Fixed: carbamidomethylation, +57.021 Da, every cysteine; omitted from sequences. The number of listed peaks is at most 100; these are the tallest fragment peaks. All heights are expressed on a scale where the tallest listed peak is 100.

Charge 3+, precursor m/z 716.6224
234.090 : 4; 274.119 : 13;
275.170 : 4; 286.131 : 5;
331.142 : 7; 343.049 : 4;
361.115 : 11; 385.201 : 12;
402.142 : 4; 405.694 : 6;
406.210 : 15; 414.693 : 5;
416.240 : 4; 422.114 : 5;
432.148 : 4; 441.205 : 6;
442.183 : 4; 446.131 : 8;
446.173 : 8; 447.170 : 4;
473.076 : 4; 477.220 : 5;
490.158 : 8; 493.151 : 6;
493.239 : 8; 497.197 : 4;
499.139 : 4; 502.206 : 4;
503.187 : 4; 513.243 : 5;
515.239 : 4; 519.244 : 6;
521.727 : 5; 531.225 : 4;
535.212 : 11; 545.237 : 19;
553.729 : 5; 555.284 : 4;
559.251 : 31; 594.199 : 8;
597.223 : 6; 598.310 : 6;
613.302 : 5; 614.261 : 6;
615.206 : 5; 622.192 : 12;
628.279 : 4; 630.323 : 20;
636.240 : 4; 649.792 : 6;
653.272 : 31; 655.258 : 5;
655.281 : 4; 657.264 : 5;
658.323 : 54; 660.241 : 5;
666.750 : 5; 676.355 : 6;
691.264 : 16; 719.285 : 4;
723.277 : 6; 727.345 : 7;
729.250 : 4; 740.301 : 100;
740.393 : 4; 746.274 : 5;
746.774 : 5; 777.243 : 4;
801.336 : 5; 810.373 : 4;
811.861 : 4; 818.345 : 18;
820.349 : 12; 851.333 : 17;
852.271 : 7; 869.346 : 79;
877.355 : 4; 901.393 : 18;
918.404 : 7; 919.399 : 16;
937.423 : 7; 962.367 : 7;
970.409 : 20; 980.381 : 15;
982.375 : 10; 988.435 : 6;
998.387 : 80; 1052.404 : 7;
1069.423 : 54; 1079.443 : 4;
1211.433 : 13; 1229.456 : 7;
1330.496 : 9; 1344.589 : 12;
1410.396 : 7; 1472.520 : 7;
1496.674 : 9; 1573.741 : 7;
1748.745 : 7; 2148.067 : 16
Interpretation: LCLGDVCTCAEESCSMQK
ID confidence: near certain
Chemical formula: C82H138N24O33S5 | Mass error: -0.4 ppm | Backbone bonds with an ion: 13 of 17 | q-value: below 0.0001 | Neutral mass: 2146.845 Da | Order not shown by the fragments: L1-C2, L3-D5, Q17-K18
Peak annotations:
740.301,y6
998.387,y8
869.346,y7
658.323,b6
1069.423,y9
653.272,y5
559.251,b5
630.323,a6
901.393,b8-H2O
818.345,b7
851.333,y7-H2O
919.399,b8
980.381,y8-H2O
406.210,y3
274.119,b2
1211.433,y10-H2O
535.212,y9 2+
361.115,internal CAE
1330.496,y11
490.158,internal CAEE
493.239,y4
1229.456,y10
1052.404,y9-NH3
1472.520,y12-H2O
331.142,internal CLG
493.151,internal CTCA
723.277,y6-NH3
422.114,internal CTC
636.240,y5-NH3
275.170,y2

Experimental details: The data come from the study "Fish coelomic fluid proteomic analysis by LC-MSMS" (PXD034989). Protease used: trypsin. Spectra from timsTOF Pro.